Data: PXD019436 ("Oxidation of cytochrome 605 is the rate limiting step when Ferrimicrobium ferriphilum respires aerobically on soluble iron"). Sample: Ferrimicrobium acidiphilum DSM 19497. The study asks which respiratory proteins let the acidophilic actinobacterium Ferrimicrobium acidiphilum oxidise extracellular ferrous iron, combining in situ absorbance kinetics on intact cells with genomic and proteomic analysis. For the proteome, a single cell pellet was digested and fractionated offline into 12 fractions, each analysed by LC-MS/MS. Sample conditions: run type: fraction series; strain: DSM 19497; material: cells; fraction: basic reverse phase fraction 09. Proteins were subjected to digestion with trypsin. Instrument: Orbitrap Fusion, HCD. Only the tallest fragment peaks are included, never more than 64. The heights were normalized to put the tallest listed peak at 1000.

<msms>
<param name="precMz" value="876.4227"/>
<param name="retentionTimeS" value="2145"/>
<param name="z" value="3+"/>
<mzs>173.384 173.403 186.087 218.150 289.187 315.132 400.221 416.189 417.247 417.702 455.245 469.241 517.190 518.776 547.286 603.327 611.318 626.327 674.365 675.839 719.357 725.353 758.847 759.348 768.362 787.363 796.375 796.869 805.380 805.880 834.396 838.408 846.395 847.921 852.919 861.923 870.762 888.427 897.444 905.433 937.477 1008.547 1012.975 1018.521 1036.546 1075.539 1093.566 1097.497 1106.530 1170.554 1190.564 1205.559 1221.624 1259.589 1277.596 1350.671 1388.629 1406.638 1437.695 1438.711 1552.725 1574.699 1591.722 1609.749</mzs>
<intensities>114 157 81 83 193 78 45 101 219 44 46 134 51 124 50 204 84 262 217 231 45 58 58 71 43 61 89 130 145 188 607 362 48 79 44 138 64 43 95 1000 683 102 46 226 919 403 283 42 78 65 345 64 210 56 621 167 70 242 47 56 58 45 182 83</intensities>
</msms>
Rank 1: DSGRPLPDVVGQESN[+0.9840]GLAC[+57.0215]AWQAAK (prob. 0.99)
PTMs: deamidation on N15 and carbamidomethylation on C19 | Molecular formula: C111H175N33O39S | Precursor error: +0.6 ppm | Matched intensity: 92% | Bonds covered: 18 of 24 | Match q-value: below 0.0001 | Protein match: Periplasmic binding protein domain-containing protein (FEAC_28220, A0A0D8FQN3) | Position in protein: 286-310 | Precursor neutral mass: 2626.246 Da
Ions assigned:
186.087	internal GQ
218.150	y2
289.187	y3
315.132	internal GQE
400.221	y4-NH3
416.189	b4
417.247	y4
417.702	y7^2
469.241	b9^2
518.776	b10^2
547.286	b11^2
603.327	y5
611.318	b12^2
626.327	b6
674.365	y6
675.839	b13^2
719.357	b14^2
758.847	y14-H2O^2
759.348	y14-NH3^2
768.362	b15-NH3^2
787.363	y15-H2O^2
796.869	b16-NH3^2
805.380	b16^2
805.880	b16^2 M+1
834.396	y7
838.408	b8
852.919	b17-H2O^2
861.923	b17^2
888.427	b18-H2O^2
897.444	b18^2
905.433	y8
937.477	b9
1008.547	a10
1012.975	b20^2
1018.521	y9
1036.546	b10
1075.539	y10
1093.566	b11
1097.497	b21-NH3^2
1190.564	y11
1205.559	b23^2
1221.624	b12
1259.589	y12-H2O
1277.596	y12
1350.671	b13
1388.629	y13-H2O
1406.638	y13
1437.695	b14
1552.725	b15
1574.699	y15-NH3
1591.722	y15
1609.749	b16